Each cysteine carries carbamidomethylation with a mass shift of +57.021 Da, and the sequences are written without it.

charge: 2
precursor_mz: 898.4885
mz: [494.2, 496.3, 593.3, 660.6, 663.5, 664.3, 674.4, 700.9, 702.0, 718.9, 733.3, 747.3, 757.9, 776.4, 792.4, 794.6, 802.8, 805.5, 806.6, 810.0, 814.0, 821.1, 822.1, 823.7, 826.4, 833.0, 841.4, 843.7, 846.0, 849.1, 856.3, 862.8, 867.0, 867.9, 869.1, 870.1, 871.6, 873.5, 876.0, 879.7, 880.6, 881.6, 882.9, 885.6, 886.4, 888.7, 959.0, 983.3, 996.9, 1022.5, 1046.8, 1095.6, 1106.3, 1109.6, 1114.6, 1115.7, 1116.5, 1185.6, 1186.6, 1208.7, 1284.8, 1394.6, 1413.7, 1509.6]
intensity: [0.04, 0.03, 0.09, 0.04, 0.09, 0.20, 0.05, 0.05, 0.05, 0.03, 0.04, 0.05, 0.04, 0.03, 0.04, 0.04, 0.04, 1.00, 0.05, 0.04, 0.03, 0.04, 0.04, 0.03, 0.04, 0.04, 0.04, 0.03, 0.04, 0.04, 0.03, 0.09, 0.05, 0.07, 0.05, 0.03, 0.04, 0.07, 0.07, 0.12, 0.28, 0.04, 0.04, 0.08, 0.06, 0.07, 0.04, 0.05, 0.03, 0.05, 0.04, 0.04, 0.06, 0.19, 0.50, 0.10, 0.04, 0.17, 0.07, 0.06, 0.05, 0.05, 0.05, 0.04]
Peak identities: 494.2: b5-H2O, 593.3: b6-H2O or y11++, 664.3: b7-H2O, 805.5: y15++, 871.6: y8-NH3, 880.6: a9, 1114.6: y10, 1115.7: y10 isotope, 1185.6: y11, 1186.6: y11 isotope, 1284.8: y12, 1413.7: y13
Best match: SVPVEVAPETDVALIEK, 90%
Modified residues: none; Explained intensity: 49%; Bond coverage: 5 of 16; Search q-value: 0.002; From protein: transketolase (KP509_24G032100, A0A8T2RVS4); Location: 139-155; Organism: Ceratopteris richardii; Observed mass: 1794.962 Da; Order not shown by the fragments: S1-V2, P3-V4, P8-K17

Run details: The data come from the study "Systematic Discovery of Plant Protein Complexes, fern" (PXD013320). The biological material was derived from Ceratopteris richardii. Experimental condition: run type: fraction series; material: frond extract; extract: native extract, size exclusion chromatography. enzyme=trypsin. For these measurements the instrument was Orbitrap Fusion. Fragment masses are of low resolution, good to about 0.5 m/z.